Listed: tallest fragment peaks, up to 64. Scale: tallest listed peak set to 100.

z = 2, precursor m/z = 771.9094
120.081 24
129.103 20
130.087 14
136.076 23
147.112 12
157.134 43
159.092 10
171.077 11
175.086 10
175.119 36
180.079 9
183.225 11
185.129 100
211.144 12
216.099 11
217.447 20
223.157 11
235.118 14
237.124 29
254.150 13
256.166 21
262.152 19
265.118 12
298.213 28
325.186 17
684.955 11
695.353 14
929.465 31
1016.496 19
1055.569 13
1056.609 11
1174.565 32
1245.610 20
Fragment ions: 175.119 = y(1)+; 695.353 = y(5)+; 929.465 = y(7)+; 1016.496 = y(8)+; 1174.565 = y(10)+; 1245.610 = y(11)+; 185.129 = b(2)+; 298.213 = b(3)+; 157.134 = a(2)+; 235.118 = internal PH; 256.166 = internal ALA; 120.081 = Imm-F
Assignment: IALASASPHFMLER, confident
Modified residues: none; Molecular formula: C69H111N19O19S; Calculated monoisotopic mass: 1541.8024 Da; Matched intensity: 56%; Bond coverage: 7 of 13; Protein match: Phosphatase (PMI1021, B4ETJ3); Residues: 111-124; Neutral mass: 1541.804 Da; Stretches of unproven order: I1-A2, S5-A6, P8-H9, F10-E13

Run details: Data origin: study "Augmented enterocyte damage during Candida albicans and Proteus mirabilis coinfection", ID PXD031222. The study's record names Candida albicans and Proteus mirabilis HI4320. Experimental condition: strain: HI4320; medium: KBM cell culture medium; treatment: none (unconditioned medium); time: 5 h. Digestion protease: trypsin. Note that the instrument was Q Exactive HF.